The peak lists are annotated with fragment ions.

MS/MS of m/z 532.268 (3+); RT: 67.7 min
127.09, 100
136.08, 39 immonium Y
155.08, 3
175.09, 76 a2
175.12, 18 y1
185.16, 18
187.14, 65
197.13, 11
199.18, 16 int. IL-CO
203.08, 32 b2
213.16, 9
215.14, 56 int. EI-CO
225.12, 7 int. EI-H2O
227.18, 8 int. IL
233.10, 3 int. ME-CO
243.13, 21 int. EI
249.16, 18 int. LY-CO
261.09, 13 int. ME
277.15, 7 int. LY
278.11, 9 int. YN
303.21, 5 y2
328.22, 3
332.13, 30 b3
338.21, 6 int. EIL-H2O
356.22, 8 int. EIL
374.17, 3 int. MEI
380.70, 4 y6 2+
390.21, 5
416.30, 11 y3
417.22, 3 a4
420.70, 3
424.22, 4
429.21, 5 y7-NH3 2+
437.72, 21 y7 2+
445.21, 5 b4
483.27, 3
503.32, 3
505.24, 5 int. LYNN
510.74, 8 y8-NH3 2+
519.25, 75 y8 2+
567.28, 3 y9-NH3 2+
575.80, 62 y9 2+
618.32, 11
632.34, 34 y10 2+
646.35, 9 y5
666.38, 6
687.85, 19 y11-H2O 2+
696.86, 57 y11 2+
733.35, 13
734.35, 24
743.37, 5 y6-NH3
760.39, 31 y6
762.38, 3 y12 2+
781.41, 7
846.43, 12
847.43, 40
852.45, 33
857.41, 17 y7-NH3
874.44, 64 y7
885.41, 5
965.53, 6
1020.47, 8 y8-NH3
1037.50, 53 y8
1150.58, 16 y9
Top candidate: AMEILYNNDDLKR, 99%
Mods: none | Explained intensity: 70% | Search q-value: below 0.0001 | Protein's organism: Chlamydomonas reinhardtii | Precursor neutral mass: 1593.782 Da | Residues the ladder does not order: none

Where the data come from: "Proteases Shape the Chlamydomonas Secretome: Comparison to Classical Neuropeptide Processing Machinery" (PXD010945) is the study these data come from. Sample origin: Chlamydomonas reinhardtii. The sample: material: soluble secretome of mating gametes; extract: SDS-PAGE gel slice, tryptic digest. Digestion was done with trypsin. The mass spectrometer used for acquisition was Orbitrap Fusion.